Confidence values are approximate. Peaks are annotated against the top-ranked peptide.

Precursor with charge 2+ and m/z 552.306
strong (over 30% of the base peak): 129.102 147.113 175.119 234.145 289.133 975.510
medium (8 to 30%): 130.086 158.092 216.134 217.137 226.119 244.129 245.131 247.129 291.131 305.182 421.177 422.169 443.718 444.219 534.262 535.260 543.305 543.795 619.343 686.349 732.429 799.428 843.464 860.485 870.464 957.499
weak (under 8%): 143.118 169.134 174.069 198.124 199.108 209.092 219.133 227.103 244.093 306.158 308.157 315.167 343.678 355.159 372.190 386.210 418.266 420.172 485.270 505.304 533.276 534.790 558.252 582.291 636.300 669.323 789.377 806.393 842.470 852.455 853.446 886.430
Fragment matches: 147.113 = y1, 234.145 = y2, 305.182 = y3, 418.266 = y4, 505.304 = y5, 619.343 = y6, 732.429 = y7, 860.485 = y8, 975.510 = y9, 244.129 = b2, 372.190 = b3, 485.270 = b4, 686.349 = b6, 343.678 = b6++, 799.428 = b7, 870.464 = b8, 957.499 = b9, 129.102 = y1-H2O, 130.086 = y1-NH3, 842.470 = y8-H2O, 843.464 = y8-NH3, 226.119 = b2-H2O, 227.103 = b2-NH3, 355.159 = b3-NH3, 582.291 = b5-NH3, 669.323 = b6-NH3, 852.455 = b8-H2O, 853.446 = b8-NH3, 216.134 = a2, 543.305 = parent-H2O++, 543.795 = parent-NH3++, 244.093 = int(DQ), 315.167 = int(LNS)
Candidate sequences:
#1 KDQLNSLASK, 99%
Formula: C46H82N14O17
Backbone bonds with an ion: 9 of 9
Source protein: C3/C5 convertase (si:ch1073-280e3.1, A0A8C4IF69)
Position in protein: 484-493
Species: Dicentrarchus labrax
Measured neutral mass: 1102.597 Da

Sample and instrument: The biological source of the sample is Dicentrarchus labrax. Experimental condition: material: blood serum. The protease here was trypsin. Data acquired on Orbitrap Exploris 480.